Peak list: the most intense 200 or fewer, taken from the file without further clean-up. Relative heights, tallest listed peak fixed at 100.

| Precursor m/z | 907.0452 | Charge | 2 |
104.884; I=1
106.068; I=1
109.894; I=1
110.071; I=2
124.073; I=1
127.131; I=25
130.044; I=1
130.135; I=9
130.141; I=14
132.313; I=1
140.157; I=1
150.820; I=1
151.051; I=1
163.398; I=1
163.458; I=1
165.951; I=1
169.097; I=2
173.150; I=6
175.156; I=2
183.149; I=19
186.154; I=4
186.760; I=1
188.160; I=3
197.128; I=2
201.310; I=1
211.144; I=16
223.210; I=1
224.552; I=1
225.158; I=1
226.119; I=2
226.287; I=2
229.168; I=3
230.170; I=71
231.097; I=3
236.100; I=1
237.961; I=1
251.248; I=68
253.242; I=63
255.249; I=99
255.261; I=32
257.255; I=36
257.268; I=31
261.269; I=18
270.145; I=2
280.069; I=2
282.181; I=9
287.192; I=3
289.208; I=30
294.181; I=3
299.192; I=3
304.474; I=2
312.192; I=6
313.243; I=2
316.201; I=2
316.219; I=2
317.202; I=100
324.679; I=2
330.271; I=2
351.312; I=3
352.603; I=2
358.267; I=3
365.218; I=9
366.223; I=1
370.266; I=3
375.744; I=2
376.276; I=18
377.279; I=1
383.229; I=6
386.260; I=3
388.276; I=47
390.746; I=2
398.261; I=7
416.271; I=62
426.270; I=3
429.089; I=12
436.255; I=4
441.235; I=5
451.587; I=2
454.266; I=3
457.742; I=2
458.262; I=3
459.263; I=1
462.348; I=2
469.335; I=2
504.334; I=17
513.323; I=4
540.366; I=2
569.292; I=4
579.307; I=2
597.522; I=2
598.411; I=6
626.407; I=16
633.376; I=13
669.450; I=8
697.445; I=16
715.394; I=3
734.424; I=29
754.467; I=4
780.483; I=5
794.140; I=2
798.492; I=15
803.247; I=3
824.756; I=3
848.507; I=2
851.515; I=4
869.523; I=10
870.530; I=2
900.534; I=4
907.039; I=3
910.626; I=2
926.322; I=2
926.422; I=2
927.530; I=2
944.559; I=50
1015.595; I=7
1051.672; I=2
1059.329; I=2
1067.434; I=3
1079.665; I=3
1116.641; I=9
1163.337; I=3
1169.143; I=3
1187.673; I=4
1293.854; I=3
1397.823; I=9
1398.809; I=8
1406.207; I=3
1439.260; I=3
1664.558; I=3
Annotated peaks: 376.276 [y1], 504.334 [y2], 633.376 [y3], 734.424 [y4], 944.559 [y6], 1015.595 [y7], 1116.641 [y8], 1187.673 [y9], 1397.823 [y11], 317.202 [b1], 416.271 [b2], 513.323 [b3], 626.407 [b4], 697.445 [b5], 798.492 [b6], 869.523 [b7], 1079.665 [b9], 358.267 [y1-H2O], 927.530 [y6-NH3], 398.261 [b2-H2O], 780.483 [b6-H2O], 851.515 [b7-H2O], 289.208 [a1], 388.276 [a2], 598.411 [a4], 669.450 [a5], 1051.672 [a9], 907.039 [parent(2+)], 169.097 [AP internal], 183.149 [PL-CO internal], 197.128 [VP internal], 211.144 [PL internal], 231.097 [TE internal], 270.145 [TAP internal], 282.181 [PLA internal], 294.181 [PIT-H2O internal], 312.192 [PIT internal], 383.229 [PLAT internal], 441.235 [PITE internal], 454.266 [PLATA internal], 569.292 [PITEQ internal], 230.170 [cleaved tag], 127.131 [reporter ion], 130.135 [reporter ion], 130.141 [reporter ion], 377.279 [y1 iso1], 870.530 [b7 iso1]
ID: [TMT6plex]-SVPLATAPITEQK[TMT6plex]
Confidence in the match: 0.99
Modified residues: a TMT 6/10/11-plex tag on the N-terminus and a TMT 6/10/11-plex tag on K13
Elemental formula: C76[13C]8H143N17[15N]2O24
Monoisotopic mass: 1812.0762 Da
Explained intensity: 57%
Backbone bonds with an ion: 11 of 12
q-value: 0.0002
Order taken from the database: P8-I9

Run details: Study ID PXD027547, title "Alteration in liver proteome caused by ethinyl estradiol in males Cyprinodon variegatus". The specimen is from Cyprinodon variegatus. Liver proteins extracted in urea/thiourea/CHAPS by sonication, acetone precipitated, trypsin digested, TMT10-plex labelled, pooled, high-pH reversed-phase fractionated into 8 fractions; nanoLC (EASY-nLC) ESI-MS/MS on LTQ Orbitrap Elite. Sample conditions: run type: fraction series; material: liver; sex: male; TMT mix: 5 ethinyl estradiol 100 ng/L pools and 5 solvent control (DMSO) pools; time: 7 days exposure. Enzyme used for proteolysis: trypsin. The instrument used was LTQ Orbitrap Elite.